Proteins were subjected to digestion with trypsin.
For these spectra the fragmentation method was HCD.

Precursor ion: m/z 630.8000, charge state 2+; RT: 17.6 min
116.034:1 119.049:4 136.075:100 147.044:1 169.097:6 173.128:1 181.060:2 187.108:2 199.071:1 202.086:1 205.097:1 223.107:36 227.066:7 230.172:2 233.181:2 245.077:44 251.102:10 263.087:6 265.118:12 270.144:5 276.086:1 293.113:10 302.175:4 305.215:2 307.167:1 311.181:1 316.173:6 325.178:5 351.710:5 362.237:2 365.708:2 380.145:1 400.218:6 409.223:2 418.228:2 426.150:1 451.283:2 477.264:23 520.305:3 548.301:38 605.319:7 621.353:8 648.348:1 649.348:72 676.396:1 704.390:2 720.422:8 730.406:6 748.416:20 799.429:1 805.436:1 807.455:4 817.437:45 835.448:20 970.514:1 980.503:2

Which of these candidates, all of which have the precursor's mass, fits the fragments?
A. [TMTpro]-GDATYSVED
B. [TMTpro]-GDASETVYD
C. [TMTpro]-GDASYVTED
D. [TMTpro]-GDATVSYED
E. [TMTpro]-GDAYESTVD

The peptide is [TMTpro]-GDATVSYED (D).

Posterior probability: 99%
Matched peaks:
116.034,y1-H2O
136.075,immonium Y
169.097,VS-H2O internal
187.108,VS internal
223.107,SY-CO internal
245.077,y2-H2O
251.102,SY internal
263.087,y2
265.118,YE-CO internal
293.113,YE internal
305.215,tag ion
362.237,b1
380.145,SYE internal
426.150,y3
477.264,b2
520.305,a3
548.301,b3
621.353,a4
649.348,b4
720.422,a5
730.406,b5-H2O
748.416,b5
807.455,a6
817.437,b6-H2O
835.448,b6
980.503,b7-H2O